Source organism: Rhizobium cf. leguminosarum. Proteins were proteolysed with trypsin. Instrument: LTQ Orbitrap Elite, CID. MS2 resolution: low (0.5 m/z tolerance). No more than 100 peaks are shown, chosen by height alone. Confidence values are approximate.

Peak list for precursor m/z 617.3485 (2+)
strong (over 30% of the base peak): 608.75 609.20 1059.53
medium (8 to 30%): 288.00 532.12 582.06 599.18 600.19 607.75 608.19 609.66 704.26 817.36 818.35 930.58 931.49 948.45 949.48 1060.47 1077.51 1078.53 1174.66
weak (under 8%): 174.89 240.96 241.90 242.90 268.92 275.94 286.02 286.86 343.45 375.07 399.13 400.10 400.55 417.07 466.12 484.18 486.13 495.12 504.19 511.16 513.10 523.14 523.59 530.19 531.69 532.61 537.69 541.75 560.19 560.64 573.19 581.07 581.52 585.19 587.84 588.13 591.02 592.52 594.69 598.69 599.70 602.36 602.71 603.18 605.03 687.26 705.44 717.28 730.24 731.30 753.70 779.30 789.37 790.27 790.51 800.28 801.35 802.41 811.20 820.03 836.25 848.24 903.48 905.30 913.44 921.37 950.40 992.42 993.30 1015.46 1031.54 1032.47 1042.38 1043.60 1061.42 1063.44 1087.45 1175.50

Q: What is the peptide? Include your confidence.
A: {"REFASLIIER": "99%"}

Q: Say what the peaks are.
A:
- 399.13: y3-H2O
- 417.07: y3
- 486.13: b4-H2O
- 504.19: b4
- 573.19: b5-H2O
- 608.75: precursor-H2O++
- 609.20: precursor-NH3++
- 687.26: b6-NH3
- 704.26: b6
- 705.44: b6 isotope
- 801.35: y7
- 817.36: b7
- 818.35: b7 isotope
- 913.44: b8-NH3
- 930.58: b8
- 948.45: y8
- 949.48: y8 isotope
- 1031.54: a9
- 1059.53: b9
- 1077.51: y9
- 1078.53: y9 isotope

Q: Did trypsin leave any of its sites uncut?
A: 1 left uncut: after R1.